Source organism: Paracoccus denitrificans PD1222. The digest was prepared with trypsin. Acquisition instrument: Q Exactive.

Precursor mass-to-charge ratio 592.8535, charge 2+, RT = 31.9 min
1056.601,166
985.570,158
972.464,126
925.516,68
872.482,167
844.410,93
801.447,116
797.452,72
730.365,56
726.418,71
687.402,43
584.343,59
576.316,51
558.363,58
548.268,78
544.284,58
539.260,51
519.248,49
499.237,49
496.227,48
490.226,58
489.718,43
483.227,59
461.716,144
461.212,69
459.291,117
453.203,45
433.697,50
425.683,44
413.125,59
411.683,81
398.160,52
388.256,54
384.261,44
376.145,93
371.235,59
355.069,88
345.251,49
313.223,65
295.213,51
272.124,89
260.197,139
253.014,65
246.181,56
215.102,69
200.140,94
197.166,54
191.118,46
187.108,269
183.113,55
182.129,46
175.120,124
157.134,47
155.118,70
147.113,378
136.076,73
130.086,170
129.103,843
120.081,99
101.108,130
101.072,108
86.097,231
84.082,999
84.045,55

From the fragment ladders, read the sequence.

A neutral mass of 1183.692 Da follows from the precursor at m/z 592.8535 with charge 2+.

y series (read from the C-terminus; start 19.018, water plus a proton):
y1 147.113: +128.095 = K
y2 260.197: +113.084 = L/I
y3 388.256: +128.059 = Q
y4 459.291: +71.035 = A
y5 558.363: +99.072 = V
y6 687.402: +129.039 = E
y7 801.447: +114.045 = N
y8 872.482: +71.035 = A
y9 985.570: +113.088 = L/I
y10 1056.601: +71.031 = A
MH+ - last y ion: 128.10 = K

b-ion ladder, read starting at the N-terminus, from a single proton (1.007):
b2 200.140: +199.133 = a gap that may be A + K (this step gives no order)
b3 313.223: +113.083 = L/I
b4 384.261: +71.038 = A
b? 726.418: +342.157 = a stretch that the mass alone does not identify
b? 797.452: +71.034 = A
b? 925.516: +128.064 = Q
Difference between MH+ less water and the last b ion: 241.17 = a gap that may be K + L/I (this step gives no order)

Answer: the peptide is KALANEVAQLK, with calculated mass 1183.692 Da. The masses do not tell L from I, so that choice is not read from the ladders.

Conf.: 99%
Labelled peaks:
m/z 84.082: imm K-NH3
m/z 129.103: y(1)-H2O
m/z 147.113: y(1)
m/z 86.097: imm L/I
m/z 130.086: y(1)-NH3
m/z 872.482: y(8)
m/z 1056.601: y(10)
m/z 985.570: y(9)
m/z 260.197: y(2)
m/z 101.108: a(1)
m/z 459.291: y(4)
m/z 801.447: y(7)
m/z 101.072: imm Q
m/z 200.140: b(2)
m/z 797.452: b(8)
m/z 726.418: b(7)
m/z 925.516: b(9)
m/z 313.223: b(3)
m/z 584.343: parent-NH3(2+)
m/z 558.363: y(5)
m/z 84.045: imm E-H2O
m/z 183.113: b(2)-NH3
m/z 388.256: y(3)
m/z 295.213: b(3)-H2O
m/z 182.129: b(2)-H2O
m/z 384.261: b(4)
m/z 687.402: y(6)